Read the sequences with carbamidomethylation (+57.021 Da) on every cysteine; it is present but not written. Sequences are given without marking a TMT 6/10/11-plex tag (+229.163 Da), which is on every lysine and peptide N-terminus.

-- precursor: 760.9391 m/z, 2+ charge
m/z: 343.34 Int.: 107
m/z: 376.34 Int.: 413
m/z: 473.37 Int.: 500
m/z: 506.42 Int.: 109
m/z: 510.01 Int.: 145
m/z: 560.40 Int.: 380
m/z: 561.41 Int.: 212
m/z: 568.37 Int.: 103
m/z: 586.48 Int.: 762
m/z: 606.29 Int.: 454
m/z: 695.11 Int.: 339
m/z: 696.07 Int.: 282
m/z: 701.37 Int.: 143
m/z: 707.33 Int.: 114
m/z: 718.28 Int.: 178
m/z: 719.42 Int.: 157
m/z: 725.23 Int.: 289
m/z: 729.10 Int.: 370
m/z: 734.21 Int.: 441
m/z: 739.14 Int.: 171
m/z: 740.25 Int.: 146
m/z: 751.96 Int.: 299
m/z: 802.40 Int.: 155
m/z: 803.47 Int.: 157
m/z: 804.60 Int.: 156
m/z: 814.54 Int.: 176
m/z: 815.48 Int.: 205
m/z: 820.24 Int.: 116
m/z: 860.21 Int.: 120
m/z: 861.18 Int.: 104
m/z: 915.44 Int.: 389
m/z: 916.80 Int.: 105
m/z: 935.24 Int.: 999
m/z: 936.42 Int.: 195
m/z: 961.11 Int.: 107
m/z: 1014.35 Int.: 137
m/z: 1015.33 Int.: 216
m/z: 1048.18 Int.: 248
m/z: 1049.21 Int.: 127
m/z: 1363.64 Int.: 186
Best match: NFDTLDLPK, near certain
Modifications: only the fixed ones
Formula: C64[13C]8H115N13[15N]2O20
Share of listed intensity explained: 50%
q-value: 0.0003
Protein match: Splicing regulator ARVCF (ARVCF, O00192)
Species: Homo sapiens
Observed mass: 1519.864 Da
Peak assignments: 376.34 y1, 473.37 y2, 568.37 y3-H2O, 586.48 y3, 606.29 b3, 701.37 y4, 707.33 b4, 751.96 precursor-H2O++, 802.40 b5-H2O, 803.47 b5-NH3, 814.54 y5, 820.24 b5, 915.44 y6, 935.24 b6, 936.42 b6 isotope

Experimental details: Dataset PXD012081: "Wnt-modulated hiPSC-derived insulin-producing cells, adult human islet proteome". The sample analysed here came from Homo sapiens. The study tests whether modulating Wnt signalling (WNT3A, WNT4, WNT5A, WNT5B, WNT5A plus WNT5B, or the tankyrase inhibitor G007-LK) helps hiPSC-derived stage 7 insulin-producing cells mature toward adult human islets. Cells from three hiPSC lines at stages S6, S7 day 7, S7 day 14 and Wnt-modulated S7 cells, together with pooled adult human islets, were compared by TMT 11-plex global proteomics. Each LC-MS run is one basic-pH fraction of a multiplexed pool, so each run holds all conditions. Sample details: run type: fraction series; material: hiPSC-derived pancreatic endocrine cells and adult pancreatic islets (mixed in TMT pool); extract: basic pH reversed-phase peptide fraction. Cleaved with trypsin. Instrument and fragmentation method: Orbitrap Fusion, CID. Fragment tolerance: 0.5 m/z.